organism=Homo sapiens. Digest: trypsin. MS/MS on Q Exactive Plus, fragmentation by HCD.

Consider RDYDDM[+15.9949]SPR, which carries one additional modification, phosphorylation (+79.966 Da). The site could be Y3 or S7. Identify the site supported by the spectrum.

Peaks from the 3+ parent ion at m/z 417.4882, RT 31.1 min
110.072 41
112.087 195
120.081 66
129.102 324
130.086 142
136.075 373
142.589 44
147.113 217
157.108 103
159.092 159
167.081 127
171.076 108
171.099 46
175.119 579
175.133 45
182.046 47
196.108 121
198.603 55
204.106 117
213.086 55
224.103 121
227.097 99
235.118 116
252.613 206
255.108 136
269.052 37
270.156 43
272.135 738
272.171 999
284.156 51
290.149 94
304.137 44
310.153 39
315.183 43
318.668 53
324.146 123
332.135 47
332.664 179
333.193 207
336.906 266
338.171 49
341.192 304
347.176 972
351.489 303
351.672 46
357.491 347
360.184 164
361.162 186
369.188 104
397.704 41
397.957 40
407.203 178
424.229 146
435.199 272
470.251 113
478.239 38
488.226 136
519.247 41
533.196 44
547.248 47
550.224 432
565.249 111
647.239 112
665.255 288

The ions b3 at 435.199, b4 at 550.224 and b5 at 665.255 fit S7 and not Y3. It is on S7, making the peptide RDYDDM[+15.9949]S[+79.9663]PR.

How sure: 0.99
Interpreted peaks:
imm(R-NH3): 112.087
imm(Y): 136.075
y1-H2O: 157.108
y3-H3PO4++: 171.099
y1: 175.119
b2-NH3: 255.108
b2: 272.135
y2: 272.171
y3-H3PO4: 341.192
a3: 407.203
b3: 435.199
y4-H3PO4: 488.226
b4-NH3: 533.196
b4: 550.224
b5-H2O: 647.239
b5: 665.255